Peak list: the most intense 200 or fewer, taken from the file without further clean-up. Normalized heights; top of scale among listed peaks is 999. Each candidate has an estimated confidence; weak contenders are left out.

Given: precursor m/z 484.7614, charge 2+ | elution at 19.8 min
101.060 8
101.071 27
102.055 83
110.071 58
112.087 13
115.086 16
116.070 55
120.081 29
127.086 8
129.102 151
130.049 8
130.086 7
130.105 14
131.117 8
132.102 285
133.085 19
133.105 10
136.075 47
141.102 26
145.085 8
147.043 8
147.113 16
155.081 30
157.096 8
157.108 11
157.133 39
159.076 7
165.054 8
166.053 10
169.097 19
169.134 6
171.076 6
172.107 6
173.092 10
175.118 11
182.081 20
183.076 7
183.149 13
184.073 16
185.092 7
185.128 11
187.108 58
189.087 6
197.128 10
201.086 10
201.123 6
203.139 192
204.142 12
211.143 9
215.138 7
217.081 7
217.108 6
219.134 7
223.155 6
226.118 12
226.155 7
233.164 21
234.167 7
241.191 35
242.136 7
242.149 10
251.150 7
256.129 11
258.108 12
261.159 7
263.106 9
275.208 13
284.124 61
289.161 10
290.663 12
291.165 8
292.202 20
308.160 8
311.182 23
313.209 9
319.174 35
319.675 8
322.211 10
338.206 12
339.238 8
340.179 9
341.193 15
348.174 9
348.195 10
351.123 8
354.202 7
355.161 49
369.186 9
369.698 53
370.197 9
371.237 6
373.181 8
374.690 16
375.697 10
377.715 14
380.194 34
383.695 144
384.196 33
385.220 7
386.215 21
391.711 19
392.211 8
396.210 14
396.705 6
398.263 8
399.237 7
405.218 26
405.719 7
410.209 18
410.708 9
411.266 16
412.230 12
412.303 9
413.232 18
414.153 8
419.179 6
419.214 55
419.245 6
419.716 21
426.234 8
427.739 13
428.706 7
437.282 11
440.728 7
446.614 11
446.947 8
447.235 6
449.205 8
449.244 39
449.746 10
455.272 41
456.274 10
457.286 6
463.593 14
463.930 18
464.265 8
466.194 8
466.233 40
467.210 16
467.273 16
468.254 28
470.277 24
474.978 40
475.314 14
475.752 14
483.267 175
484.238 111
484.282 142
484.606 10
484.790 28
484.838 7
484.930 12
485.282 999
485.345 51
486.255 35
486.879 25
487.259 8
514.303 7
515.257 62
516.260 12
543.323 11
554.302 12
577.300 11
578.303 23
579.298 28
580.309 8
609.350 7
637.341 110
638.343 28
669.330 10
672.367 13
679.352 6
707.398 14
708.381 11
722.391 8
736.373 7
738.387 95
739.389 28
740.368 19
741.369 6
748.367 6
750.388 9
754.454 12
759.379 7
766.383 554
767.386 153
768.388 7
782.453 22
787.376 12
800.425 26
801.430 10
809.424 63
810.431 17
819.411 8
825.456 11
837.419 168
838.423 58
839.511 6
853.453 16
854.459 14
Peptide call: SPRAAPGEAL
Match confidence: secure
Modifications: none; Chemical formula: C41H69N13O14; Share of listed intensity explained: 41%; From protein: Leucine zipper protein 1 (LUZP1, Q86V48); Position in protein: 805-814; Protein's organism: Homo sapiens; Observed mass: 967.508 Da; Residues the ladder does not order: S1-P2
Ion assignments:
132.102	y1
203.139	y2
185.092	b2
341.193	b3
412.230	b4
242.136	b5++
290.663	b6++
637.341	b7
319.174	b7++
766.383	b8
383.695	b8++
837.419	b9
419.214	b9++
185.128	y2-H2O
748.367	b8-H2O
374.690	b8-H2O++
819.411	b9-H2O
410.209	b9-H2O++
157.096	a2
609.350	a7
738.387	a8
809.424	a9
475.752	precursor-H2O++
127.086	int. PG-CO
141.102	int. AP-CO
155.081	int. PG
169.097	int. AP
173.092	int. EA-CO
183.076	int. EA-H2O
201.086	int. EA
226.118	int. APG
258.108	int. GEA
284.124	int. PGE
355.161	int. APGE
102.055	Imm-E
112.087	Imm-R-NH3
133.105	y1 iso1
204.142	y2 iso1
291.165	b6++ iso1
319.675	b7++ iso1
384.196	b8++ iso1
410.708	b9-H2O++ iso1
419.716	b9++ iso1
638.343	b7 iso1
739.389	a8 iso1
767.386	b8 iso1
768.388	b8 iso2
810.431	a9 iso1
838.423	b9 iso1

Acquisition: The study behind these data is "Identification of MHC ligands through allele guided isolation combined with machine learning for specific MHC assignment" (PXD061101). Source organism: Homo sapiens. Conditions of this sample: strain: LP-1; material: cell line MHC class I immunopeptides; extract: 50% acetonitrile C18 elution. Digestion: none; peptides measured without protease treatment. Fragmentation: HCD; instrument: Q Exactive.